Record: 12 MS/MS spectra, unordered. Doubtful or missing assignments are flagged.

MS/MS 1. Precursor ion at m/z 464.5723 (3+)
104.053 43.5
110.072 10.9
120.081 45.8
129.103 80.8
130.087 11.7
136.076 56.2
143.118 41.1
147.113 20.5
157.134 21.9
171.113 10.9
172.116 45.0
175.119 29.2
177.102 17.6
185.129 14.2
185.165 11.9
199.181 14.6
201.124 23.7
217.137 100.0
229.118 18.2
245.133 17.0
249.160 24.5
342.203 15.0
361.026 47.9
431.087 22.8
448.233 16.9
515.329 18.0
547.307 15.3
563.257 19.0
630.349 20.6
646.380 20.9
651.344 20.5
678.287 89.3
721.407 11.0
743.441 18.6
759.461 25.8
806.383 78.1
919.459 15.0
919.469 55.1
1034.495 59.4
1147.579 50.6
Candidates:
- MIIDLKDDC(cam)LR	firm
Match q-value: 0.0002
Protein match: DNA-damage inducible protein DDI1-like protein (Tb09.160.2990, Q38FA2)
Measured neutral mass: 1390.695 Da
Identified fragments: 104.053 [immonium M] | 175.119 [y1] | 201.124 [ID-CO internal] | 217.137 [a2] | 229.118 [ID internal] | 245.133 [b2] | 342.203 [IID internal] | 448.233 [y3] | 563.257 [y4] | 678.287 [y5] | 806.383 [y6] | 919.469 [y7] | 1034.495 [y8] | 1147.579 [y9]

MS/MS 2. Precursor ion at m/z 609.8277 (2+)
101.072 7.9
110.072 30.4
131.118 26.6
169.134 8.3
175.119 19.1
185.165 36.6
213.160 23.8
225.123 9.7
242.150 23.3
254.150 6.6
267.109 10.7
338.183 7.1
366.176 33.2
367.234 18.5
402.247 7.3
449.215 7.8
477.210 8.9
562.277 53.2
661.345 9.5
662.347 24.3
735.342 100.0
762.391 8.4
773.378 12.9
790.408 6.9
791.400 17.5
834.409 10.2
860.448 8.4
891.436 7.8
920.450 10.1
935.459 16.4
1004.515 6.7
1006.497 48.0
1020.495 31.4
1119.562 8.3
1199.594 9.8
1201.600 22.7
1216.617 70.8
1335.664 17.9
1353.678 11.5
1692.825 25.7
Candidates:
- VIATVPGNEYR	firm
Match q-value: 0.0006
Protein match: Vesicle-associated membrane protein, putative (Tb05.6E7.260, Q57UB0)
Measured neutral mass: 1217.641 Da
Identified fragments: 175.119 [y1] | 185.165 [a2] | 213.160 [b2] | 254.150 [VPG internal] | 338.183 [y2] | 367.234 [b4-H2O] | 449.215 [y3-H2O] | 735.342 [y6] | 834.409 [y7] | 935.459 [y8] | 1006.497 [y9]

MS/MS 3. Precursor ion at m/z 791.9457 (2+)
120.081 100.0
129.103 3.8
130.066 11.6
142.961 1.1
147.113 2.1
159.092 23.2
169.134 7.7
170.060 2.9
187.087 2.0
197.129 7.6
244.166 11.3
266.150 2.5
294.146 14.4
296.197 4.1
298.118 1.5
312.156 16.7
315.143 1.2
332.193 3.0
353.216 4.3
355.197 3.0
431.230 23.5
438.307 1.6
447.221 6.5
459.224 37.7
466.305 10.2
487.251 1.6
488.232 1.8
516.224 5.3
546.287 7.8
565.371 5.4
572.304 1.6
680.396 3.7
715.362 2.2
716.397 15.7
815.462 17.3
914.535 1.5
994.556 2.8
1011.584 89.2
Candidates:
- (pyro)-QTVFLPVVGLVDANK	firm
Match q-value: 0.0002
Protein match: Proteasome regulatory ATPase subunit 5 (Tb07.22O10.660, Q57XL9)
Measured neutral mass: 1581.877 Da
Identified fragments: 120.081 [immonium F] | 129.103 [y1-H2O] | 147.113 [y1] | 169.134 [PV-CO internal] | 197.129 [PV internal] | 294.146 [b3-H2O] | 296.197 [PVV internal] | 312.156 [b3] | 332.193 [y3] | 353.216 [PVVG internal] | 431.230 [a4] | 447.221 [y4] | 459.224 [b4] | 466.305 [PVVGL internal] | 546.287 [y5] | 565.371 [PVVGLV internal] | 572.304 [b5] | 716.397 [y7] | 815.462 [y8] | 914.535 [y9] | 994.556 [y10-NH3] | 1011.584 [y10]

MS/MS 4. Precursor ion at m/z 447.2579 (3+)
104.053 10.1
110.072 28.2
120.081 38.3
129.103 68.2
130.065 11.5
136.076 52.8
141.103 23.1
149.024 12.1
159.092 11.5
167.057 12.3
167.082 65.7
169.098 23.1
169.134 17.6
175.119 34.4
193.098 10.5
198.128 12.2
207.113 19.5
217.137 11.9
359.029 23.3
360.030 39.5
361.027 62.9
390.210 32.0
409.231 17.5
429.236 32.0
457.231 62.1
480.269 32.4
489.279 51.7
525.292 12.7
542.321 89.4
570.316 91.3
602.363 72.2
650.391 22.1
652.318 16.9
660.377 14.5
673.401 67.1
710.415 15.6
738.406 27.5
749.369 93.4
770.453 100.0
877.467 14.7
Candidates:
- RGGWLPALVNTR	firm
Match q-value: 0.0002
Protein match: 60S ribosomal protein L29 (Tb11.01.1790, Q383S6)
Measured neutral mass: 1338.752 Da
Identified fragments: 159.092 [immonium W] | 175.119 [y1] | 390.210 [y3] | 429.236 [a4] | 457.231 [b4] | 489.279 [y4] | 542.321 [a5] | 570.316 [b5] | 602.363 [y5] | 673.401 [y6] | 710.415 [a7] | 738.406 [b7] | 770.453 [y7]

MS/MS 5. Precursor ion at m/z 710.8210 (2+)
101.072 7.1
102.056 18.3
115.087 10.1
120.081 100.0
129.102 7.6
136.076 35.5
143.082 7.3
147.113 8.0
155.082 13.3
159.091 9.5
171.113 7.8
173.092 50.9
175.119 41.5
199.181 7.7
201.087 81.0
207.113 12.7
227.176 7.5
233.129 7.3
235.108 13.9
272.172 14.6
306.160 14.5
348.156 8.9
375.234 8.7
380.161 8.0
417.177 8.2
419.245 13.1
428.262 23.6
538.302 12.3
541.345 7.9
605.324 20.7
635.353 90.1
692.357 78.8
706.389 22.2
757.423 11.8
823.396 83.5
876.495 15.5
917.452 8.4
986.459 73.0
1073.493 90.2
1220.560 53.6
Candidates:
- AEFSYMSWLMR	firm
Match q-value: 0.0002
Protein match: Intraflagellar transport protein 56 homolog (PIFTC3, Q57ZL2)
Measured neutral mass: 1419.627 Da
Identified fragments: 102.056 [immonium E] | 120.081 [immonium F] | 136.076 [immonium Y] | 159.091 [immonium W] | 173.092 [a2] | 175.119 [y1] | 201.087 [b2] | 207.113 [FS-CO internal] | 235.108 [FS internal] | 306.160 [y2] | 348.156 [b3] | 417.177 [b4-H2O] | 419.245 [y3] | 605.324 [y4] | 692.357 [y5] | 823.396 [y6] | 986.459 [y7] | 1073.493 [y8] | 1220.560 [y9]

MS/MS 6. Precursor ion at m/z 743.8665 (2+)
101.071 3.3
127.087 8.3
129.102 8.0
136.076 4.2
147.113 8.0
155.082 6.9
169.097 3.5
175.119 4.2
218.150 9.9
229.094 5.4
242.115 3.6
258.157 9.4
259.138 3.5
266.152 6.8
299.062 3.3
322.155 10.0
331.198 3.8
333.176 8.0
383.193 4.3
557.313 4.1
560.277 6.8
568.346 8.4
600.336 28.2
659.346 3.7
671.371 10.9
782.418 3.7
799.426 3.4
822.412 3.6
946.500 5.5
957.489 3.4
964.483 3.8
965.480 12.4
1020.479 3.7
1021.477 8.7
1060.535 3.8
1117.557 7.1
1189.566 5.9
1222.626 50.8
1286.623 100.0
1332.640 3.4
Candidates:
- GPSQGNFQAPAVDAK	firm
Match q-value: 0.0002
Protein match: ADP-ribosylation factor GTPase activating protein, putative (Tb11.01.0920, Q384B0)
Measured neutral mass: 1485.718 Da
Identified fragments: 101.071 [immonium Q] | 127.087 [a2] | 129.102 [y1-H2O] | 147.113 [y1] | 155.082 [b2] | 218.150 [y2] | 242.115 [b3] | 333.176 [y3] | 383.193 [PAVD internal] | 600.336 [y6] | 671.371 [y7] | 799.426 [y8] | 946.500 [y9] | 1060.535 [y10] | 1117.557 [y11] | 1332.640 [y13]

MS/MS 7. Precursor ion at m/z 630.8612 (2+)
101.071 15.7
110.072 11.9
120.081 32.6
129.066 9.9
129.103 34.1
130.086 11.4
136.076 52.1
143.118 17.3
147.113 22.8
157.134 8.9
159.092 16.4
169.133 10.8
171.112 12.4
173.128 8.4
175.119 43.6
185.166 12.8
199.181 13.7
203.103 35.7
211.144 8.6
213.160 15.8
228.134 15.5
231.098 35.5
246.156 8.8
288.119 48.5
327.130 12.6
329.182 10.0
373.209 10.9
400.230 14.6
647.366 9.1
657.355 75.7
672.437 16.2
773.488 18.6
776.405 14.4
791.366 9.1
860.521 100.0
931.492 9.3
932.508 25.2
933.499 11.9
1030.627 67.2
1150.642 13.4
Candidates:
- TEGISTSLLIAR	firm
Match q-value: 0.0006
Protein match: ethanolamine-phosphate cytidylyltransferase (Tb10.389.0730, Q388W5)
Measured neutral mass: 1259.708 Da
Identified fragments: 143.118 [GI-CO internal] | 171.112 [GI internal] | 175.119 [y1] | 203.103 [a2] | 231.098 [b2] | 246.156 [y2] | 288.119 [b3] | 672.437 [y6] | 773.488 [y7] | 860.521 [y8] | 1030.627 [y10]

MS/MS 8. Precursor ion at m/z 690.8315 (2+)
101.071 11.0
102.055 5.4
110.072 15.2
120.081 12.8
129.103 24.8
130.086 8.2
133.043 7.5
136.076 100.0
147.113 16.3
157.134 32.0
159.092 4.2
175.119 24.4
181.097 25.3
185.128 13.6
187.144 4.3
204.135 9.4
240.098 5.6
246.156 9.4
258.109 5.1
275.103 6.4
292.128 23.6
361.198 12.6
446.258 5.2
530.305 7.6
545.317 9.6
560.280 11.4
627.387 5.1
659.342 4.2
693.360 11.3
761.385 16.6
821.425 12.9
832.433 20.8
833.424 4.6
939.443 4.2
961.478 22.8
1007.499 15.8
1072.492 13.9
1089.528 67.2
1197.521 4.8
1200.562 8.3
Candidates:
- YQQEASEALWR	firm
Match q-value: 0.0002
Protein match: Uncharacterized protein (Tb04.2H8.1280, D6XFL2)
Measured neutral mass: 1379.648 Da
Identified fragments: 101.071 [immonium Q] | 102.055 [immonium E] | 136.076 [immonium Y] | 157.134 [AL-CO internal] | 159.092 [immonium W] | 175.119 [y1] | 185.128 [AL internal] | 240.098 [QE-H2O internal] | 258.109 [QE internal] | 275.103 [b2-NH3] | 292.128 [b2] | 361.198 [y2] | 545.317 [y4] | 761.385 [y6] | 832.433 [y7] | 961.478 [y8] | 1072.492 [y9-NH3] | 1089.528 [y9] | 1200.562 [y10-NH3]

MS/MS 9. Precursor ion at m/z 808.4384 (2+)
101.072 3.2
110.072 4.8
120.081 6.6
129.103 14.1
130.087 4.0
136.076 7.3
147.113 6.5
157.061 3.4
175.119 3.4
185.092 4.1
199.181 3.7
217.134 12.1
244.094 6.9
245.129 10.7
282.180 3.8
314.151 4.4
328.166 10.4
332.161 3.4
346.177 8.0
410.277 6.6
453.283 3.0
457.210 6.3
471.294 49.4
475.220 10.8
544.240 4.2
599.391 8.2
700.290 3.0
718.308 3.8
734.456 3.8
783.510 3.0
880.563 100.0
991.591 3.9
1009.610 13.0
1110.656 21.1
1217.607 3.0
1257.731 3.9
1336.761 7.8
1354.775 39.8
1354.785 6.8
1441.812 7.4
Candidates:
- SSSPFTEPALKPGGIK	firm
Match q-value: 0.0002
Measured neutral mass: 1614.862 Da
Identified fragments: 120.081 [immonium F] | 129.103 [y1-H2O] | 130.087 [y1-NH3] | 147.113 [y1] | 157.061 [b2-H2O] | 185.092 [SP internal] | 217.134 [PF-CO internal] | 244.094 [b3-H2O] | 245.129 [PF internal] | 282.180 [PAL internal] | 314.151 [SPF-H2O internal] | 328.166 [PFT-H2O internal] | 332.161 [SPF internal] | 346.177 [PFT internal] | 410.277 [PALK internal] | 471.294 [y5] | 475.220 [PFTE internal] | 599.391 [y6] | 718.308 [b7-H2O] | 783.510 [y8] | 880.563 [y9] | 991.591 [y10-H2O] | 1009.610 [y10] | 1110.656 [y11] | 1257.731 [y12] | 1336.761 [y13-H2O] | 1354.775 [y13] | 1441.812 [y14]

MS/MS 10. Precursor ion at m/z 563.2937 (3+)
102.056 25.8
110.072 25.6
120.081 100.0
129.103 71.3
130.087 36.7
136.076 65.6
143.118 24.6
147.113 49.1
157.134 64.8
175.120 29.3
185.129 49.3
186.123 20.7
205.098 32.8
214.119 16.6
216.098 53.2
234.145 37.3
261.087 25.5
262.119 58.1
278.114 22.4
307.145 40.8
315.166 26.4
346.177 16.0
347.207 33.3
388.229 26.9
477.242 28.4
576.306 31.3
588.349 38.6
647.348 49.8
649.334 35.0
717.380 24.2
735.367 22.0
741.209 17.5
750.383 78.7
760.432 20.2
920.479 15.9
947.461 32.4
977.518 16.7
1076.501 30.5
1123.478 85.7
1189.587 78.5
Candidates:
- IATNVLENGHEYISK	good
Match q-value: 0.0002
Protein match: protein disulfide-isomerase (Tb07.27M11.560, Q57WS0)
Measured neutral mass: 1686.859 Da
Identified fragments: 102.056 [immonium E] | 110.072 [immonium H] | 129.103 [y1-H2O] | 130.087 [y1-NH3] | 136.076 [immonium Y] | 147.113 [y1] | 157.134 [a2] | 185.129 [b2] | 234.145 [y2] | 315.166 [TNV internal] | 947.461 [y8] | 1076.501 [y9] | 1189.587 [y10]

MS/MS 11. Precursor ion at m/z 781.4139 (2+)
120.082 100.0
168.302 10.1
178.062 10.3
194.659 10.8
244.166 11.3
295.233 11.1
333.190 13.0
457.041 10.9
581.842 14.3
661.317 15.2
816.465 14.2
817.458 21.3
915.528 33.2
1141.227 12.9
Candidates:
- EAFDALVEQIIASR	tentative
Measured neutral mass: 1560.813 Da
Identified fragments: 120.082 [immonium F] | 333.190 [y3] | 816.465 [y7] | 915.528 [y8]

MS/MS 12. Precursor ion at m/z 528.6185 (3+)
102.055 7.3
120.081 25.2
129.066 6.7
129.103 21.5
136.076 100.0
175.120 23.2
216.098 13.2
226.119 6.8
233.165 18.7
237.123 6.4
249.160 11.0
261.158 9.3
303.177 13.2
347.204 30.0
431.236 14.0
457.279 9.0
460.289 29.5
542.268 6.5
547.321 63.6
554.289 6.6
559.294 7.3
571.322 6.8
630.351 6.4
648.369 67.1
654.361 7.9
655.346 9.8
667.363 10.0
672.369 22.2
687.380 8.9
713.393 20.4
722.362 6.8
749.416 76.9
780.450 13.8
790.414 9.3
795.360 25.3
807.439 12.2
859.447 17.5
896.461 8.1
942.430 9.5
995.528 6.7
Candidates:
- TNKLNTYTTSITAR	firm
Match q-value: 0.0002
Protein match: Voltage-dependent anion-selective channel (25N14.5, Q586M2)
Measured neutral mass: 1582.834 Da
Identified fragments: 136.076 [immonium Y] | 175.120 [y1] | 216.098 [b2] | 347.204 [y3] | 457.279 [b4] | 460.289 [y4] | 547.321 [y5] | 554.289 [b5-NH3] | 571.322 [b5] | 648.369 [y6] | 654.361 [b6-H2O] | 655.346 [b6-NH3] | 672.369 [b6] | 749.416 [y7]

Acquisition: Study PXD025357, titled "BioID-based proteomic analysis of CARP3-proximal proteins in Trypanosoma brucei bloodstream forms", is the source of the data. Sample species: Trypanosoma brucei. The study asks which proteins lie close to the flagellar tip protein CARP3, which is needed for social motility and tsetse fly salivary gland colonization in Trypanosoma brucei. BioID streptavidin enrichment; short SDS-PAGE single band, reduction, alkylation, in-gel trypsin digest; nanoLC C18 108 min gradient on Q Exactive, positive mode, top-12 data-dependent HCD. The digesting enzyme was trypsin. MS/MS acquired on Q Exactive. Note that fragments of known charge are reported as if singly charged.